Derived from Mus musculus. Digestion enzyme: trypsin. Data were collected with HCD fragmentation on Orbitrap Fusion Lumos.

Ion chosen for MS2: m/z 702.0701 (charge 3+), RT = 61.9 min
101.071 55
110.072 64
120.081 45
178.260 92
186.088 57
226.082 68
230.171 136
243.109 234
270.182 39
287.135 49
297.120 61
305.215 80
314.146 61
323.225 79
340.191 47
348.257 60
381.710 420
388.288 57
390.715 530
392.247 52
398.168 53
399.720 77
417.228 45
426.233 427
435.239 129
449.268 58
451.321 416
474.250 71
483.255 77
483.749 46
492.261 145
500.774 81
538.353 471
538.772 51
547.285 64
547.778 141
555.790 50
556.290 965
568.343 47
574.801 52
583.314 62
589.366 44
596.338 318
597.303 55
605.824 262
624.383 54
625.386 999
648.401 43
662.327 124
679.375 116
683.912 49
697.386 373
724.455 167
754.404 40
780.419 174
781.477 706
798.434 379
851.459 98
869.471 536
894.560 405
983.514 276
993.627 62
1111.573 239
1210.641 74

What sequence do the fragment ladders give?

Converting the precursor at m/z 702.0701 (3+) to neutral mass gives 2103.188 Da.

y series read C-terminus first; origin at water plus a proton (19.018):
y1 451.321: +432.303 = K(+304.21)
y2 538.353: +87.032 = S
y3 625.386: +87.033 = S
y4 724.455: +99.069 = V
y5 781.477: +57.022 = G
y6 894.560: +113.083 = L/I
y7 993.627: +99.067 = V
From the final y ion to the full peptide (MH+): 1110.57 = residues left unassigned

b ions read from the N-terminal end; the starting point is a proton (1.007):
b1 392.247: +391.240 = S with the terminal +304.21
b2 449.268: +57.021 = G
b3 596.338: +147.070 = F
b4 697.386: +101.048 = T
b5 798.434: +101.048 = T
b6 869.471: +71.037 = A
b7 983.514: +114.043 = N
b8 1111.573: +128.059 = Q
b9 1210.641: +99.068 = V

The peptide (+304.21)-SGFTTANQVLGVSSK(+304.21) is the match, with a theoretical mass of 2103.182 Da. The mass differences alone cannot distinguish L from I.

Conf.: 99%
Marked peaks:
imm Q 101.071
imm F 120.081
internal-AN 186.088
internal-NQ 243.109
internal-VLG 270.182
internal-TAN 287.135
tag ion 305.215
internal-ANQ 314.146
b1 392.247
b2 449.268
y1 451.321
y2 538.353
a3 568.343
b3 596.338
y3 625.386
b4-18 679.375
b4 697.386
y4 724.455
b5-18 780.419
y5 781.477
b5 798.434
b6-18 851.459
b6 869.471
y6 894.560
b7 983.514
y7 993.627
b8 1111.573
b9 1210.641